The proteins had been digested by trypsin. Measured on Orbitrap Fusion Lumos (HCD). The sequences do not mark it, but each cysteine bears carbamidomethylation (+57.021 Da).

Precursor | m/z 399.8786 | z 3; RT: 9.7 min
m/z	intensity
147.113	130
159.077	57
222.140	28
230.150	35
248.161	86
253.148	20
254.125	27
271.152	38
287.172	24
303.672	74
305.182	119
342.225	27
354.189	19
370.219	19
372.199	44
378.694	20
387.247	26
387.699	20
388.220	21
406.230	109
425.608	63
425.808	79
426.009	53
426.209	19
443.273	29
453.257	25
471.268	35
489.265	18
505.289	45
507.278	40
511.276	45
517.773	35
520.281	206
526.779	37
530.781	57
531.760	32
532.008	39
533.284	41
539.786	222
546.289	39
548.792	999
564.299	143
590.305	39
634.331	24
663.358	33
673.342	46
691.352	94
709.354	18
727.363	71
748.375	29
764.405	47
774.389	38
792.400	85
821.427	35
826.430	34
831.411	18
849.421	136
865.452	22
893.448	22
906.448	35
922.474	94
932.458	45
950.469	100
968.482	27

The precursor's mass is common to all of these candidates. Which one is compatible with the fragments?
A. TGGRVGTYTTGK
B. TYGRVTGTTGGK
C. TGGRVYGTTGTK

Option C. The counts of b and y ions that match are 12 for A, 3 for B and 18 for C.

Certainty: very high, 99%
Annotated peaks:
y1	147.11
b2	159.08
y2-H2O	230.15
y2	248.16
internal GGR	271.15
y3-H2O	287.17
y3	305.18
b4-H2O	354.19
internal GGRV	370.22
b4	372.20
b8-H2O++	387.70
y4-H2O	388.22
y4	406.23
a5	443.27
b5-H2O	453.26
b5	471.27
y5-H2O	489.27
y5	507.28
y10-H2O++	511.28
y10++	520.28
y11-H2O++	539.79
y6-H2O	546.29
y11++	548.79
y6	564.30
b6	634.33
a7	663.36
b7-H2O	673.34
b7	691.35
y7-H2O	709.35
y7	727.36
a8	764.41
b8-H2O	774.39
b8	792.40
y8	826.43
a9	865.45
b9	893.45
a10	922.47
b10-H2O	932.46
b10	950.47